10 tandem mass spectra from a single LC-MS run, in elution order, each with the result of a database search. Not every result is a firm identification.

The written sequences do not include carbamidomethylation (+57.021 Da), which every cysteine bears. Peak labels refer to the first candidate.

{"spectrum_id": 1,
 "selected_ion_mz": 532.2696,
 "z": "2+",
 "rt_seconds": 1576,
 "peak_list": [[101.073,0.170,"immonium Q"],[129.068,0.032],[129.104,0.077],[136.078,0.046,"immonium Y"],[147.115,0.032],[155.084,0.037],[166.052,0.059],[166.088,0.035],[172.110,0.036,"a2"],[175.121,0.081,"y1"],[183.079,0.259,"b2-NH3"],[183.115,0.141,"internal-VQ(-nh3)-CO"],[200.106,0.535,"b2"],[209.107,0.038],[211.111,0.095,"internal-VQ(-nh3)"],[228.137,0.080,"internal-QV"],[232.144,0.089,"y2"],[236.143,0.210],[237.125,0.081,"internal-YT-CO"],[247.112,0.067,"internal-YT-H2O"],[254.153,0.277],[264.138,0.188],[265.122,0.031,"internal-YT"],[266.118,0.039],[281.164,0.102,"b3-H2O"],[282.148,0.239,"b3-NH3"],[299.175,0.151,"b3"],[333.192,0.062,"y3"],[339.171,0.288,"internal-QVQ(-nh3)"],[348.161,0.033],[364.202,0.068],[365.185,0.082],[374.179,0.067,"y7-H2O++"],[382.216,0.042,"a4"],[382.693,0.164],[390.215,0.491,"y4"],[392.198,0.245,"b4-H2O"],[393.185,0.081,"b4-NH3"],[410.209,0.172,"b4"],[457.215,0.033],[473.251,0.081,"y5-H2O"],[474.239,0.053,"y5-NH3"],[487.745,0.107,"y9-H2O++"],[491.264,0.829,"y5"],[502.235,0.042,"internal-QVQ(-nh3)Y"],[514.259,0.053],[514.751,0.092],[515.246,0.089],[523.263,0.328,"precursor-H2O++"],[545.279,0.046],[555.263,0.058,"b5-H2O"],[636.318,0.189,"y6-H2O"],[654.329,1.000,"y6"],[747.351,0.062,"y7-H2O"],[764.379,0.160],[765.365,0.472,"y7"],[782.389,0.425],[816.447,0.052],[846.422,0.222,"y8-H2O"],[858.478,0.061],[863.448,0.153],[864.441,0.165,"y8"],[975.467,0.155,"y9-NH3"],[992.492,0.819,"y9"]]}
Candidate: AQVQ(-nh3)YTGTGR
How sure: weak, 50%
Other contenders: anything else (weak, 50%)

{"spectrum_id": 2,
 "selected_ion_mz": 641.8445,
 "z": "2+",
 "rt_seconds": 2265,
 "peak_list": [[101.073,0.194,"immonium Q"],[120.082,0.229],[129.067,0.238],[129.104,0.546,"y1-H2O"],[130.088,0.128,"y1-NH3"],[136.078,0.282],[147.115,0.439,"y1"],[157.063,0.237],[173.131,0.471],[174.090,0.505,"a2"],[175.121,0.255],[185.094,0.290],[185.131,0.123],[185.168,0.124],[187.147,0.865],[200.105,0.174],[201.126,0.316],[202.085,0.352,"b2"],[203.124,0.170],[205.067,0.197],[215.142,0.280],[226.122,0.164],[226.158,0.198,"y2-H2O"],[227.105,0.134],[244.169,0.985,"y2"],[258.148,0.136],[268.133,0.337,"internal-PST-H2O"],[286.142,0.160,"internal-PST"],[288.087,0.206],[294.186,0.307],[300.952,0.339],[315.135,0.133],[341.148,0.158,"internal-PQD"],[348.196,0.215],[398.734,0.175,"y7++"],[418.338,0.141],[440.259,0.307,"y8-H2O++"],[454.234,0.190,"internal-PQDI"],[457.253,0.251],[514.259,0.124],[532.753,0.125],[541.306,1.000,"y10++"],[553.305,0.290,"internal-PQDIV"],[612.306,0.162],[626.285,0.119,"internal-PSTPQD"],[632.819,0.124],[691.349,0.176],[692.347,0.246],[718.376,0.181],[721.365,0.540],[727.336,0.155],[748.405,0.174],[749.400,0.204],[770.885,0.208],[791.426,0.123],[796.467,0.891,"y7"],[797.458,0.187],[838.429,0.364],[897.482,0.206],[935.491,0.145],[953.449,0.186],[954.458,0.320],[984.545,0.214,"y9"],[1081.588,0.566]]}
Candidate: NSPSTPQDIVPK
How sure: strong, 85%
Other contenders: anything else (very weak, 15%)
Molecular formula: C55H91N15O20; Share of listed intensity explained: 40%; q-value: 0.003; From protein: NlpC/P60 domain-containing protein (RAK27_02750, A0AAW9JQH1); Termini: one end was not made by the enzyme; Residues whose order the peaks leave open: N1-S2, S4-T5, P6-V10

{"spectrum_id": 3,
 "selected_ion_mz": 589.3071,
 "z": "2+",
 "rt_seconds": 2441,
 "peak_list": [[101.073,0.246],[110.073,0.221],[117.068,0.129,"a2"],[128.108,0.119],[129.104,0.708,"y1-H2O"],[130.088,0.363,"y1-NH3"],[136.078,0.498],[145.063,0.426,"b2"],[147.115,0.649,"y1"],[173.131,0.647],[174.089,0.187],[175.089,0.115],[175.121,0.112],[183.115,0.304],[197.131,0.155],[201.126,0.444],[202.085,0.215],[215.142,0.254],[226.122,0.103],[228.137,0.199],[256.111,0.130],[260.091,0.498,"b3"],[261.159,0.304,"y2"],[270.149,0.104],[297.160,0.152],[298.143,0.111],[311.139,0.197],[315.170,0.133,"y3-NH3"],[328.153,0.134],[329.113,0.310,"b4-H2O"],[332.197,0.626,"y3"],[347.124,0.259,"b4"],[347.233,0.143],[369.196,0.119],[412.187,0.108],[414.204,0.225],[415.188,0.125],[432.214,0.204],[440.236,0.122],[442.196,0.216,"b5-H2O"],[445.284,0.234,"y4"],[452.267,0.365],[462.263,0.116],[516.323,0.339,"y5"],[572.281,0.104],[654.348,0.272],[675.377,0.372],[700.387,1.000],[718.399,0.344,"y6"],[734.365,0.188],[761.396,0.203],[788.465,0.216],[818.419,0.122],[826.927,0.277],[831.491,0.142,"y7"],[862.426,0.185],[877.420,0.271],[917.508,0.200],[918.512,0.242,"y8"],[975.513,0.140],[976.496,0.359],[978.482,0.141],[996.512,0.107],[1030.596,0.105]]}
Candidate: SGDSLW(ox)AIANK
How sure: strong, 90%
Molecular formula: C51H80N14O18; Share of listed intensity explained: 36%; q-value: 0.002; Residues whose order the peaks leave open: S1-G2

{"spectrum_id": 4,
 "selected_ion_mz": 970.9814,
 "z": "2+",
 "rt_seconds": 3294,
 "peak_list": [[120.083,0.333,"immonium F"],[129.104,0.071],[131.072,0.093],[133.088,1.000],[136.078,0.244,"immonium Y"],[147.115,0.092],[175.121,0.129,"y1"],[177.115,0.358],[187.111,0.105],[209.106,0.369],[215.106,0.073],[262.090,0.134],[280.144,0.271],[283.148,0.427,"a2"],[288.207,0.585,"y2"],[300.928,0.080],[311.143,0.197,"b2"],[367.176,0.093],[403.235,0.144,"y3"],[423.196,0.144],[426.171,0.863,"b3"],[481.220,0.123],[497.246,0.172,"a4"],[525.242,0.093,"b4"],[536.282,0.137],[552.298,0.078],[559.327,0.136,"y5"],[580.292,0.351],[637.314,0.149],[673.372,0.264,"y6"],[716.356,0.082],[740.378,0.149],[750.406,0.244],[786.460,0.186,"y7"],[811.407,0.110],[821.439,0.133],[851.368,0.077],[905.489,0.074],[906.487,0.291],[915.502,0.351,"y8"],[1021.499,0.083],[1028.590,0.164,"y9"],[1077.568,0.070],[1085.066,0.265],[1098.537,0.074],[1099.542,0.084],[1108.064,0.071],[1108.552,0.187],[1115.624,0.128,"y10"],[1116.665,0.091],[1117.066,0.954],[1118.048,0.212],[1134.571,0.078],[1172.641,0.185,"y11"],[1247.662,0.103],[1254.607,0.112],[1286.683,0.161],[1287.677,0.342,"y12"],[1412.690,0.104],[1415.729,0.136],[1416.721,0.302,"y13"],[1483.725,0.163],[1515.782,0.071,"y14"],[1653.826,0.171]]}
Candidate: FYDVEN(deam)GSIEINGVDIR
How sure: strong, 95%
Molecular formula: C85H129N21O31; Share of listed intensity explained: 40%; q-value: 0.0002; From protein: ABC transporter ATP-binding protein (RAK27_01385, A0AAW9JX76); Residues whose order the peaks leave open: F1-Y2, G13-V14

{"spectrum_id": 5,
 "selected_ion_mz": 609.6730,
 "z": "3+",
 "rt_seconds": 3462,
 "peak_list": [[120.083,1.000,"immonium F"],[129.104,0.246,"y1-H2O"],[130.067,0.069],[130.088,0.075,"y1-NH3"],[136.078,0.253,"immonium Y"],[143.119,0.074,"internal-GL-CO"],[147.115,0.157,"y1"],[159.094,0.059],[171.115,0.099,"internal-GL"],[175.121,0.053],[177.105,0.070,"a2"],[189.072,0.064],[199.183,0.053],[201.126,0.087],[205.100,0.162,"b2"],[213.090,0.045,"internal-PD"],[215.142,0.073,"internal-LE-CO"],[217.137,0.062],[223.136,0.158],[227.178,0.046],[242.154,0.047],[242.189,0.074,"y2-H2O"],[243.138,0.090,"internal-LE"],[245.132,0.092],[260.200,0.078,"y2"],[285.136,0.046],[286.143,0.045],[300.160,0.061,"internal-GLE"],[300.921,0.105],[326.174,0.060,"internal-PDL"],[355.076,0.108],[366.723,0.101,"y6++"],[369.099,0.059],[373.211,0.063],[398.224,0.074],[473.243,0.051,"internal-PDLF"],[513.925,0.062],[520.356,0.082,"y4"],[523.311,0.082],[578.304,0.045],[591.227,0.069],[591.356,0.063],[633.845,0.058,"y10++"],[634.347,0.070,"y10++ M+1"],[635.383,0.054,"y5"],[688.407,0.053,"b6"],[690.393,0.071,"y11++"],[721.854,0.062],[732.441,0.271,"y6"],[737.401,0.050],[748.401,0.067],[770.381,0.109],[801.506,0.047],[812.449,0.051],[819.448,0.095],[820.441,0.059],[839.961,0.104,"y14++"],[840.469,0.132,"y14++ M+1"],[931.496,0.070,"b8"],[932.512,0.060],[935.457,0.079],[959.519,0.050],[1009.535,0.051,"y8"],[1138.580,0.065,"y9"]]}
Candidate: FGLELKENYPDLFIK isolated at M+1
How sure: very strong, 99%
Molecular formula: C88H132N18O24; Share of listed intensity explained: 62%; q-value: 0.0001; From protein: tRNA (Adenine(22)-N(1))-methyltransferase TrmK (RAK27_04770, A0AAW9JZA4); Residues whose order the peaks leave open: L3-E4, L12-F13

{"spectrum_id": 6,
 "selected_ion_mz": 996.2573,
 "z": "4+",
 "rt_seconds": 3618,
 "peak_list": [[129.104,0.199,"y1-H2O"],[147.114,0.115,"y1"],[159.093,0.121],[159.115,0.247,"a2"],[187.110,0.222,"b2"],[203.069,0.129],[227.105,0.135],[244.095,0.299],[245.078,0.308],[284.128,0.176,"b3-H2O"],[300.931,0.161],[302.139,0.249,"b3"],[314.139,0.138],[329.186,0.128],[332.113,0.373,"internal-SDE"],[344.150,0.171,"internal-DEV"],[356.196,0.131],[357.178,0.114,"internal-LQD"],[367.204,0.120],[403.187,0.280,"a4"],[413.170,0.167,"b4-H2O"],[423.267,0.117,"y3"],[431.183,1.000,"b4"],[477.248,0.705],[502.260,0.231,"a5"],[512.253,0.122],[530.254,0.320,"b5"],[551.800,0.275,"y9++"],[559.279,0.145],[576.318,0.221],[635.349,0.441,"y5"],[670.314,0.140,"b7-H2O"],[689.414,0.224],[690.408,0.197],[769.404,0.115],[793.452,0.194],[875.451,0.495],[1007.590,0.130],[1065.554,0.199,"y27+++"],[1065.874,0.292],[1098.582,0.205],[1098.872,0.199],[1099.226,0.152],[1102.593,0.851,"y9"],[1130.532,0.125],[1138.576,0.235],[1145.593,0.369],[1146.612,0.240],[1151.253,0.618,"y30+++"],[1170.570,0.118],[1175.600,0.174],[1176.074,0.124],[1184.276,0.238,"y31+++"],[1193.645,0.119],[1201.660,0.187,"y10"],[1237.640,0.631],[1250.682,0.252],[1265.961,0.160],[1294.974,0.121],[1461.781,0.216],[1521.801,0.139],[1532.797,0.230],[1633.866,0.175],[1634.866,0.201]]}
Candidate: VSDEVGTVNTSELQDNIDKYLKDTDVPELQPDYLK isolated at M+1
How sure: moderate, 70%
Other contenders: VSDEVGTVN(deam)TSELQDNIDKYLKDTDVPELQPDYLK (very weak, 10%); VSDEVGTVNTSELQDN(deam)IDKYLKDTDVPELQPDYLK (very weak, 10%); anything else (very weak, 10%)
From protein: CAP-Gly protein (RAK27_13375, A0AAW9K871)

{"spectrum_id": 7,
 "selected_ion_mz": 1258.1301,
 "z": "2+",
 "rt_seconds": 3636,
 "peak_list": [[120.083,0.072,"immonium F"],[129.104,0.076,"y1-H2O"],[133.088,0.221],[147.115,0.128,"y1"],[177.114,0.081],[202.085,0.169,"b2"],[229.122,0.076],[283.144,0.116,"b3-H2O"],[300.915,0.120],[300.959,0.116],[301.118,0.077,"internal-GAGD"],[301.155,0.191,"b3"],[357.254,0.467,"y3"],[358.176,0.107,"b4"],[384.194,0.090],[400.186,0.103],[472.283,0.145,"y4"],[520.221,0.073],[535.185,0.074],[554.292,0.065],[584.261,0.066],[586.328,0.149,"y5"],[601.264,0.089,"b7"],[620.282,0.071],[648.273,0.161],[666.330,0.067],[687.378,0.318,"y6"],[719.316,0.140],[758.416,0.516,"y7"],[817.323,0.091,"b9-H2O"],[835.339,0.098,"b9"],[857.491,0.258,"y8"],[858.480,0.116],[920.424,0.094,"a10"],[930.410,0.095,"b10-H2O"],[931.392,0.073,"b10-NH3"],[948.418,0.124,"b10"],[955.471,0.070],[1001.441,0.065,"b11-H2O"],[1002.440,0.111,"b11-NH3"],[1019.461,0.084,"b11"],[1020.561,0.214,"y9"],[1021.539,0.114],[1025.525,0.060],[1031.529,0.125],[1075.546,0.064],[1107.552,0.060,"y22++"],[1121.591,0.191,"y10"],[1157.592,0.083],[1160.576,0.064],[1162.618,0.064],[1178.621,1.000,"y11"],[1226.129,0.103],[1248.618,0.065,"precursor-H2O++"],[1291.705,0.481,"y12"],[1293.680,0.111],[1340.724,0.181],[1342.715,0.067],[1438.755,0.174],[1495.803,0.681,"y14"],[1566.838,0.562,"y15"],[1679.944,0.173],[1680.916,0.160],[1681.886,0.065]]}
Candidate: NSVGAGDSM(ox)IAGFIGTYVATNDPIK isolated at M+1
How sure: very strong, 99%
Molecular formula: C109H172N28O38S; Share of listed intensity explained: 68%; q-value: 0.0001; From protein: Tagatose-6-phosphate kinase (pfkB, A0AAW9JNJ3); Residues whose order the peaks leave open: N1-S2, A5-D7, S8-M9, G12-F13, P23-I24

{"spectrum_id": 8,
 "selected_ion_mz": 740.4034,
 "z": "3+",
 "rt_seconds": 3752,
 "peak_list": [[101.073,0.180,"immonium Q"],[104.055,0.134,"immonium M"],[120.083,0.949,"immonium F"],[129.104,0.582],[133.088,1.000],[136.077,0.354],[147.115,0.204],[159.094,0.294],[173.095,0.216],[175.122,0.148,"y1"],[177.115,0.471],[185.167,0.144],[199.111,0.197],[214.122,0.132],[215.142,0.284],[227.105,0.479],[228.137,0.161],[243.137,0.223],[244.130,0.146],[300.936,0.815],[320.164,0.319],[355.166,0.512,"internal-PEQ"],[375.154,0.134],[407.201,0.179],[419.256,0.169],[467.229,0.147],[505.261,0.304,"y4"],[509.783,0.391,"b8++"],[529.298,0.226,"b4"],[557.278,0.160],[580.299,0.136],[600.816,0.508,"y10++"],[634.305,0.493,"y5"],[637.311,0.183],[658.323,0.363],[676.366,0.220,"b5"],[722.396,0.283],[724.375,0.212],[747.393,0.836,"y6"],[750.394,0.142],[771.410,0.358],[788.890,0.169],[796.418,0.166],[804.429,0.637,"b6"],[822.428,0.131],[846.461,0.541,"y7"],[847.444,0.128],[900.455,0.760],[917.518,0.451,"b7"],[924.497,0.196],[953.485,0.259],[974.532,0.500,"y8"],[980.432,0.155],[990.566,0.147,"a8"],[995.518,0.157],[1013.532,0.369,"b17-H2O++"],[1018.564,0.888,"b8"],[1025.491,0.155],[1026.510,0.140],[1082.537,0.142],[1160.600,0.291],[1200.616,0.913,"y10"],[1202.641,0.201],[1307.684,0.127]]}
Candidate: RLQMFQITPEQVIEAMQR isolated at M+1
How sure: very strong, 99%
Molecular formula: C96H160N28O28S2; Share of listed intensity explained: 44%; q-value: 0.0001; From protein: Ribonuclease M5 (rnmV, A0AAW9JRD6); Residues whose order the peaks leave open: R1-M4, P9-E10, A15-Q17

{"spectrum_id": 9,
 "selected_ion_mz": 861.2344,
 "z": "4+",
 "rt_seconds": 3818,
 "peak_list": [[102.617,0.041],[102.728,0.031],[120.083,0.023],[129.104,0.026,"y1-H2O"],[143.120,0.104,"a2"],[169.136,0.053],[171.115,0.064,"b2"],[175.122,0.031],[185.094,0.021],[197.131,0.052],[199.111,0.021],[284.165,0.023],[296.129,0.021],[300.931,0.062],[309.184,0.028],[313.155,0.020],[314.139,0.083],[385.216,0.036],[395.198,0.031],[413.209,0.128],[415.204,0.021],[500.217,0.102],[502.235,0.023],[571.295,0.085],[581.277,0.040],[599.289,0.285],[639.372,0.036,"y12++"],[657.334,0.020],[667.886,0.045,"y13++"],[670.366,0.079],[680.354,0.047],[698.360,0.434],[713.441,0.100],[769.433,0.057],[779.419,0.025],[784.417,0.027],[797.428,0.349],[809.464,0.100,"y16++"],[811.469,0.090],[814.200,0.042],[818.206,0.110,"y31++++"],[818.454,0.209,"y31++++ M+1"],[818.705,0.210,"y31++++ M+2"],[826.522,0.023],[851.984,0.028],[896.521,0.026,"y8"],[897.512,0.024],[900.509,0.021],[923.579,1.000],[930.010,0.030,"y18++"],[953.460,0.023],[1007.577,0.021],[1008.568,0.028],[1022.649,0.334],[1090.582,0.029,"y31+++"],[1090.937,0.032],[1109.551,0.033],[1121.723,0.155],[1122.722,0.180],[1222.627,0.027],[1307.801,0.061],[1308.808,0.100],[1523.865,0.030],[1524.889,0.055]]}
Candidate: AVPTNMQVILVGDKDQLPSVGPGQVLHDLLASK isolated at M+2
How sure: weak, 55%
Other contenders: anything else (weak, 45%)

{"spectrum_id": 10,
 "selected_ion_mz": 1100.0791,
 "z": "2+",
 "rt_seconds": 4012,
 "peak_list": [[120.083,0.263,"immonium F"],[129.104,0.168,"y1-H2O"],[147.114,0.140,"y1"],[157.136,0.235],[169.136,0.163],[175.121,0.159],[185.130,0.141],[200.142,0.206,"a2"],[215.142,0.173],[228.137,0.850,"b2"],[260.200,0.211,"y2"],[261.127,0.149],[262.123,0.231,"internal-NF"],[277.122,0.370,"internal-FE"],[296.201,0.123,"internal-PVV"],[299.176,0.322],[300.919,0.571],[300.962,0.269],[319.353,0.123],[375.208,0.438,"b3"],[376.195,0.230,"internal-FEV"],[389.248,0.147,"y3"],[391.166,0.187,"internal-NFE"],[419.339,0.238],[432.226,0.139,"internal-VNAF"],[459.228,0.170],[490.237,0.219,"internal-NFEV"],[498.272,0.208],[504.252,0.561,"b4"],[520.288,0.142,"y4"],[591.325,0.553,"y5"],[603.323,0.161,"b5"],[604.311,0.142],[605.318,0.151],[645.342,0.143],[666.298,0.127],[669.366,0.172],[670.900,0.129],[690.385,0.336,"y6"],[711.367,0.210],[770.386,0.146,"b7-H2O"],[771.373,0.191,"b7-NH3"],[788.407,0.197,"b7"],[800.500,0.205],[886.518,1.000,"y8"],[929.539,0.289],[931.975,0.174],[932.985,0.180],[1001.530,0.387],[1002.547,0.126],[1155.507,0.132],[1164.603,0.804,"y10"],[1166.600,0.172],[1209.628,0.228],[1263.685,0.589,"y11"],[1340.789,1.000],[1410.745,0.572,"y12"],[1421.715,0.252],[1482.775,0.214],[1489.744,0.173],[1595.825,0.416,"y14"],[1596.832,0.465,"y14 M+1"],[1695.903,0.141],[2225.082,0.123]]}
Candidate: LNFEVNAFVYDPVVAMELK isolated at M+1
How sure: very strong, 99%
Molecular formula: C103H156N22O29S; Share of listed intensity explained: 56%; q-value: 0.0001; From protein: Cardiolipin synthase (cls, A0AAW9KB43); Residues whose order the peaks leave open: L1-N2, N6-A7, Y10-D11, P12-V13

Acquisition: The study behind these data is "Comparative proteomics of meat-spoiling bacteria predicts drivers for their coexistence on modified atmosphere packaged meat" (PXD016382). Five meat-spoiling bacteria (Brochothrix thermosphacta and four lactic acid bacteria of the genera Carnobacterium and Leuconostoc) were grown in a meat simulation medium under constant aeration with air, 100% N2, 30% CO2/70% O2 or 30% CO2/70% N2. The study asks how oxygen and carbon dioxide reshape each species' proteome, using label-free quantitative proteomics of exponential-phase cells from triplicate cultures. The sample: material: bacterial cells; medium: meat simulation medium; time: exponential growth phase. Enzyme: trypsin. MS instrument: Q Exactive HF-X | fragmentation: HCD.